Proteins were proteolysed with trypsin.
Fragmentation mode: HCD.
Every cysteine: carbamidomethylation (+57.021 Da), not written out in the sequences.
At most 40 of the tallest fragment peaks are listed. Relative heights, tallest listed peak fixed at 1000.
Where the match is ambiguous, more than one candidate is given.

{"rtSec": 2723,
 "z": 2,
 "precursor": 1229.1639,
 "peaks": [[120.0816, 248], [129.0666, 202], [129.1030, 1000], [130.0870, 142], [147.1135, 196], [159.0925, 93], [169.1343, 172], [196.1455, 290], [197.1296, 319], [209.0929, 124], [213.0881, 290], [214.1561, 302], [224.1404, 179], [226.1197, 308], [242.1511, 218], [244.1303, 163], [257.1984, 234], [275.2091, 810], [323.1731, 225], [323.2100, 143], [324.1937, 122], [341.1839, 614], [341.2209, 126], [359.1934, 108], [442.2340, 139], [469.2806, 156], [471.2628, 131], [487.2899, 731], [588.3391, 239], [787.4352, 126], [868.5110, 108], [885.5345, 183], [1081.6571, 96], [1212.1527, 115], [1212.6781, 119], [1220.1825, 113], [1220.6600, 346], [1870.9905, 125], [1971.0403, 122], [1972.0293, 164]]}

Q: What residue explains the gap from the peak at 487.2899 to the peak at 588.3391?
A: The distance between the peaks is 101.0492, which fits the residue mass of threonine (T), 101.0477.

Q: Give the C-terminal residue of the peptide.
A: The residue is lysine (K).

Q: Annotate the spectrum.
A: 147.11 is y1 +K, 275.21 is y2 +K, 487.29 is y4 +PD, 588.34 is y5 +T, 787.44 is y7 +AQ, 242.15 is b2 +QI, 341.22 is b3 +V, 885.53 is b7, 1081.66 is b9 +PV, 1971.04 is b17, 129.10 is y1-18, 130.09 is y1-17, 257.20 is y2-18, 469.28 is y4-18, 224.14 is b2-18, 323.21 is b3-18, 324.19 is b3-17, 471.26 is b4-17, 868.51 is b7-17, 214.16 is a2, 1220.66 is prec-17^2, 169.13 is int PV-28, 197.13 is int PV, 213.09 is int PD, 244.13 is int DK, 341.18 is int PDK, 442.23 is int TPDK, 120.08 is immonium F, 159.09 is immonium W, 1972.03 is b17 13C

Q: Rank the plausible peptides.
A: QIVFLQRPVMWNSAAQTPDKK - 0.99

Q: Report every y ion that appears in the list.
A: y1, y2, y4, y5 and y7.